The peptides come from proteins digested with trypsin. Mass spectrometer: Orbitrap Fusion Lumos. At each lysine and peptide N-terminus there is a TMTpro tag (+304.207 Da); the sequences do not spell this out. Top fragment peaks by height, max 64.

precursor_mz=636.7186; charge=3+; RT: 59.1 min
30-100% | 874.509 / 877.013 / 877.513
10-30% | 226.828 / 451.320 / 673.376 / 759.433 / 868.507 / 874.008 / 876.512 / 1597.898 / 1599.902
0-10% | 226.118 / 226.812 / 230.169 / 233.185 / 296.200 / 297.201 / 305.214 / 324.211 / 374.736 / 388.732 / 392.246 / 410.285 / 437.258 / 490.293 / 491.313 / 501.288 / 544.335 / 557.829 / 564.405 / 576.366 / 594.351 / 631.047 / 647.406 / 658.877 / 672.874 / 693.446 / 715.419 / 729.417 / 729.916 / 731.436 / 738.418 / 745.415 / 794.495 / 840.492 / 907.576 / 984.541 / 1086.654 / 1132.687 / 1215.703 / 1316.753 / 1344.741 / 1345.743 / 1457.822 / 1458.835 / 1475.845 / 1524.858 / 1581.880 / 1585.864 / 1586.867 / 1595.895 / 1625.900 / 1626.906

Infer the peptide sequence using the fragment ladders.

The neutral mass is 1907.134 Da for the 3+ precursor at m/z 636.7186.

Reading the y ions from the C-terminus, with water plus a proton (19.018) as the start:
y1 451.320: +432.302 = K(+304.21)
y2 564.405: +113.085 = L/I
y3 693.446: +129.041 = E
y4 794.495: +101.049 = T
y5 907.576: +113.081 = L/I
y7 1132.687: +225.111 = a gap that may be P + Q (this step gives no order)
Step from the last y ion to MH+: 775.45 = a gap of unknown composition

b series, read from the N-terminus, starting from a proton (1.007):
b1 392.246: +391.239 = S with the terminal +304.21
b2 491.313: +99.067 = V
b? 1215.703: +724.390 = a gap of unknown composition
b? 1344.741: +129.038 = E
b? 1457.822: +113.081 = L/I
The gap from the last b ion to the whole peptide (MH+, less water) is 432.31, which corresponds to K(+304.21)

b 491.313 plus y 1132.687 differs from the neutral mass plus two protons by 285.15 = a gap that may be E + R, or V + W (this step gives no order)

These singly charged ions give only part of the sequence: SV{285.15}{225.111}LTELK. Read L as L or I.

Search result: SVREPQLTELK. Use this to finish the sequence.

285.15: RE, 285.144 by calculation
225.111: PQ, 225.111 by calculation
The whole peptide comes to 1907.134 Da, against 1907.134 measured.

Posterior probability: 0.99
Fragment annotation: 451.320 y1; 759.433 b4-NH3; 673.376 b9 2+ isotope; 564.405 y2; 672.874 b9 2+; 794.495 y4; 388.732 b4 2+; 729.916 b10 2+ isotope; 631.047 p-NH3 3+; 305.214 whole tag; 1345.743 b9 isotope; 501.288 b6 2+; 1132.687 y7; 693.446 y3; 729.417 b10 2+; 1344.741 b9; 984.541 b6-NH3; 907.576 y5; 1458.835 b10 isotope; 392.246 b1; 491.313 b2; 557.829 b7 2+; 324.211 b3 2+; 1457.822 b10; 1316.753 a9; 1215.703 b8; 437.258 b5 2+